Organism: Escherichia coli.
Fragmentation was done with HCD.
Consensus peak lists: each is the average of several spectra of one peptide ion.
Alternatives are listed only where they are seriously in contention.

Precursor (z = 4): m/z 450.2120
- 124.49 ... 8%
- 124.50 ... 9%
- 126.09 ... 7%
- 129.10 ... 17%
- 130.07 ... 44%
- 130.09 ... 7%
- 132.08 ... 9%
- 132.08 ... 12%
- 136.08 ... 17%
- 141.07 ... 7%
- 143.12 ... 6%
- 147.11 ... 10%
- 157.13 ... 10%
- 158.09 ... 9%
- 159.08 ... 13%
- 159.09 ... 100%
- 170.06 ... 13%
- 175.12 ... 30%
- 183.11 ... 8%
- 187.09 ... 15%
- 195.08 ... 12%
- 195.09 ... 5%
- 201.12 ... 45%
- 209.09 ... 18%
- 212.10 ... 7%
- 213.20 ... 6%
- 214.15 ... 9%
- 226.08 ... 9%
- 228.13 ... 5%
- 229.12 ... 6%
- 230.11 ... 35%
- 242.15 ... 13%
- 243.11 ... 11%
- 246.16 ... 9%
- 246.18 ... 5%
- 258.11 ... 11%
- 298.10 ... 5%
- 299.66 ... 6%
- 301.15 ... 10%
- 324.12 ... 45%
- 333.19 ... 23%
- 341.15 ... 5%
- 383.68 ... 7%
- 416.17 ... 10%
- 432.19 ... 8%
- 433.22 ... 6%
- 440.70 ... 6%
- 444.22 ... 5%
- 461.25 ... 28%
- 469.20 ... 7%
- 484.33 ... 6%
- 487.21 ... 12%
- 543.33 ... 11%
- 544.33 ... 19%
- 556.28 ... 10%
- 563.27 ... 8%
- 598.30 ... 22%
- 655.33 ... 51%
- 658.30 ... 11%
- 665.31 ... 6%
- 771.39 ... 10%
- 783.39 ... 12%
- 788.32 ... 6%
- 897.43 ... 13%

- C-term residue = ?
  It is arginine (R).

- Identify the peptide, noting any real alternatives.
  TQADAWDINQGHQSAR
Assignment confidence: 99%
Next best: nothing close

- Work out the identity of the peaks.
  159.09 [immonium W]; 655.33 [y(6)]; 201.12 [int(DI-CO)]; 230.11 [b(2)]; 175.12 [y(1)]; 461.25 [y(4)]; 333.19 [y(3)]; 598.30 [y(5)]; 159.08 [int(SA)]; 897.43 [y(8)]; 487.21 [b(5)]; 783.39 [y(7)]; 258.11 [int(ADA)]; 243.11 [int(NQ)]; 301.15 [b(3)]; 416.17 [b(4)]; 158.09 [y(1)-NH3]; 246.16 [y(2)]; 563.27 [y(10)^2]; 141.07 [int(SA-H2O)]; 212.10 [b(2)-H2O]; 469.20 [b(5)-H2O]; 383.68 [y(7)-NH3^2]; 229.12 [int(DI)]; 788.32 [b(7)]; 440.70 [y(8)-NH3^2]; 299.66 [y(5)^2]; 228.13 [int(IN)]; 195.09 [int(GH)]; 444.22 [y(4)-NH3]

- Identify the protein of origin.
  Ferrienterobactin receptor (fepA, P05825), residues 220 to 235.

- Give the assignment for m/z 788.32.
  mz=788.32; ion=b(7); description=the first 7 residues (TQADAWD), charge 1+

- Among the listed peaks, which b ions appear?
  b2, b3, b4, b5 and b7.